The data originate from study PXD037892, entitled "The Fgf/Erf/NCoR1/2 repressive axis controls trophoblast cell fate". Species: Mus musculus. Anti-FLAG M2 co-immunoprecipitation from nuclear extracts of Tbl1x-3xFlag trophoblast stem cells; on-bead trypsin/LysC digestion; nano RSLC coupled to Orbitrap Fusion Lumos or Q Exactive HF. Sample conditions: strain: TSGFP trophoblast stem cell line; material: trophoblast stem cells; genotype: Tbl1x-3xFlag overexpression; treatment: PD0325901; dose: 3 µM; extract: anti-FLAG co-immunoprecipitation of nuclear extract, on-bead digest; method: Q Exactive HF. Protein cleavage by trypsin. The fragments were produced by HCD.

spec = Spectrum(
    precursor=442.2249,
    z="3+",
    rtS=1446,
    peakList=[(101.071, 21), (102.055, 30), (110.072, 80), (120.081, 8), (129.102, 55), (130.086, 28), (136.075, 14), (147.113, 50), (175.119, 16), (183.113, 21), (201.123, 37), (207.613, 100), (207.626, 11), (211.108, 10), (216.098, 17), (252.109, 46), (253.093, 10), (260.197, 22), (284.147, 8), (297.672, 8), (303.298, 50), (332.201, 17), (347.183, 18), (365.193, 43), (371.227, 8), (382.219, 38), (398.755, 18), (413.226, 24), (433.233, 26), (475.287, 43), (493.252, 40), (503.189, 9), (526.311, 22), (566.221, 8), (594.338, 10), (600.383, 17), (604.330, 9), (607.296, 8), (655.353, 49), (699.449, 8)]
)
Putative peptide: HNLQNNESQLK
Assignment confidence: high, 99%
Modified residues: none | Chemical formula: C54H89N19O20 | Precursor mass error: -0.2 ppm | Order not shown by the fragments: H1-N2, S8-Q9
Matched peaks:
147.113 → y1
260.197 → y2
475.287 → y4
604.330 → y5
252.109 → b2
365.193 → b3
493.252 → b4
607.296 → b5
129.102 → y1-18
130.086 → y1-17
371.227 → y3-17
347.183 → b3-18
101.071 → imm. Q
102.055 → imm. E
110.072 → imm. H